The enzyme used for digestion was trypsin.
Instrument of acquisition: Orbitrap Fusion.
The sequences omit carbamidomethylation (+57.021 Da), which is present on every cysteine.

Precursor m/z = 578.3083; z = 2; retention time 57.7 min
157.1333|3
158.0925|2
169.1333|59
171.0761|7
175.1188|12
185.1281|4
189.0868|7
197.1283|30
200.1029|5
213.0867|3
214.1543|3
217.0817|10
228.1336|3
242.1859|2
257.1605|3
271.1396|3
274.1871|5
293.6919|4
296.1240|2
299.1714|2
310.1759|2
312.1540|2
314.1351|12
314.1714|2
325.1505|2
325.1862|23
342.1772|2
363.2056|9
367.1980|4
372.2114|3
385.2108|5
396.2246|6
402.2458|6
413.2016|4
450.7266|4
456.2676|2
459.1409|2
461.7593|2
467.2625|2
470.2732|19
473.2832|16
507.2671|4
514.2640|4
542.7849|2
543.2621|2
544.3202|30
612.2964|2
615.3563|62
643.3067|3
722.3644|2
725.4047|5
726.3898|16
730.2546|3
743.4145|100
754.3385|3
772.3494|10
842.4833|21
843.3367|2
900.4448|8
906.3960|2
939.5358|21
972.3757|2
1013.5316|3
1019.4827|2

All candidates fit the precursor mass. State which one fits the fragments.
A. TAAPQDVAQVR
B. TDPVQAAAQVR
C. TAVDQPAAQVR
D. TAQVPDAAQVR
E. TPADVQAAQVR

TDPVQAAAQVR, labeled B. Count of matched b and y ions: 4 for A, 15 for B, 6 for C, 6 for D and 6 for E.

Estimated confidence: firm, 99%
Ions assigned: 175.1188 is y1+ | 274.1871 is y2+ | 402.2458 is y3+ | 473.2832 is y4+ | 544.3202 is y5+ | 615.3563 is y6+ | 743.4145 is y7+ | 372.2114 is y7++ | 842.4833 is y8+ | 939.5358 is y9+ | 470.2732 is y9++ | 217.0817 is b2+ | 314.1351 is b3+ | 413.2016 is b4+ | 612.2964 is b6+ | 158.0925 is y1-NH3+ | 257.1605 is y2-NH3+ | 726.3898 is y7-NH3+ | 461.7593 is y9-NH3++ | 296.1240 is b3-H2O+ | 189.0868 is a2+ | 385.2108 is a4+ | 169.1333 is internal PV-CO | 197.1283 is internal PV | 200.1029 is internal QA | 213.0867 is internal DP | 228.1336 is internal VQ | 271.1396 is internal QAA | 299.1714 is internal VQA | 312.1540 is internal DPV | 325.1862 is internal PVQ | 342.1772 is internal QAAA | 396.2246 is internal PVQA | 467.2625 is internal PVQAA